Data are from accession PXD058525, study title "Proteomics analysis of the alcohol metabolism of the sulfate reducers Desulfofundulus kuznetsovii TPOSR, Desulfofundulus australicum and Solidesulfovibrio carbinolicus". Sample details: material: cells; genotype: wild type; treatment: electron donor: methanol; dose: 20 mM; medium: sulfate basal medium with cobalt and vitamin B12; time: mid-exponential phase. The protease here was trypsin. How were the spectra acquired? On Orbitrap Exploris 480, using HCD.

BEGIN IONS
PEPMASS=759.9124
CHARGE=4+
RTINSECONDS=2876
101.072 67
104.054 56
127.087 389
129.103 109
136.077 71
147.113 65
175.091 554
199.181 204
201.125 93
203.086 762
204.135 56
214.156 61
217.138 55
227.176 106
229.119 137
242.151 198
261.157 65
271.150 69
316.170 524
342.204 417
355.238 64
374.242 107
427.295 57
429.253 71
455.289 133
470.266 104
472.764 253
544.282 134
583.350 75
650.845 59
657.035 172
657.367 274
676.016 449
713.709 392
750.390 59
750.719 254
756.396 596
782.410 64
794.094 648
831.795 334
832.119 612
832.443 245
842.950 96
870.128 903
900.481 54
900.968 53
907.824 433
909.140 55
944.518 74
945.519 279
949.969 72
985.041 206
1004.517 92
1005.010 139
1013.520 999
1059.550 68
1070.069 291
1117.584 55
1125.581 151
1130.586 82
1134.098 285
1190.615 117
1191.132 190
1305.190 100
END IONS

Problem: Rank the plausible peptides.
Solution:
1) AMLLDLLQLPEDRVEAVADGDRLELGGK [99%]

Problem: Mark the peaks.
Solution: y1 (147.113); y2 (204.135); y3 (261.157); y4 (374.242); y9 (944.518); y9 2+ (472.764); y10 (1059.550); y11 (1130.586); y13 2+ (650.845); y16 2+ (842.950); y19 2+ (1013.520); y19 3+ (676.016); y20 2+ (1070.069); y20 3+ (713.709); y21 2+ (1134.098); y21 3+ (756.396); y22 3+ (794.094); y24 3+ (870.128); y25 3+ (907.824); y26 3+ (945.519); b2 (203.086); b3 (316.170); b4 (429.253); b5 (544.282); b6 (657.367); y1-H2O (129.103); y19-H2O 2+ (1004.517); y19-NH3 2+ (1005.010); y21-NH3 2+ (1125.581); a2 (175.091); int. LL-CO (199.181); int. LD-CO (201.125); int. LQ-CO (214.156); int. LL (227.176); int. LD (229.119); int. LQ (242.151); int. LLD (342.204); int. LLQ (355.238); int. LLDL (455.289); int. DLLQ (470.266); imm Q (101.072); imm M (104.054)

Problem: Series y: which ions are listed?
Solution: y1, y2, y3, y4, y9, y10, y11, y13, y16, y19, y20, y21, y22, y24, y25 and y26.